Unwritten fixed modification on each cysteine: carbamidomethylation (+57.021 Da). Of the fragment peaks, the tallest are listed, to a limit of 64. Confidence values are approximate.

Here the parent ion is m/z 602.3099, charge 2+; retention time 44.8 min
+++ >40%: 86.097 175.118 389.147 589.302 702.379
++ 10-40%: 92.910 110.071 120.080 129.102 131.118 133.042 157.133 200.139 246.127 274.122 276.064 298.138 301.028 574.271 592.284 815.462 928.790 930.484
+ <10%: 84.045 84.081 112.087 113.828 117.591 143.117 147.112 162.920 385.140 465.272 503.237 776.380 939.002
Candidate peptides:
1. ICDLIGGGVGSR, 90%
Modifications: only the fixed ones
Formula: C49H86N16O17S
Precursor error: -2.1 ppm
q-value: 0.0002
Protein match: Pyruvate decarboxylase (cfp, A0A0K2GF34)
Species: Nitrospira moscoviensis
Identified fragments: y1 (175.12), y7 (589.30), y8 (702.38), y9 (815.46), y10 (930.48), b2 (274.12), b3 (389.15), a2 (246.13), internal-CD (276.06), immonium L/I (86.10), immonium R-NH3 (112.09), immonium C(cam) (133.04)

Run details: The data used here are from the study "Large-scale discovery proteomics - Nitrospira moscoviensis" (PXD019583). Sample origin: Nitrospira moscoviensis. The sample: run type: fraction series; strain: M-1; genome: NZ_CP011801.1; material: cells; medium: NOB mineral salts medium with nitrite; setting: membrane bioreactor, steady state; extract: soluble protein fraction, high pH reversed-phase fractionated; fraction: high pH fraction 5. The digest was prepared with trypsin. Instrument = Q Exactive.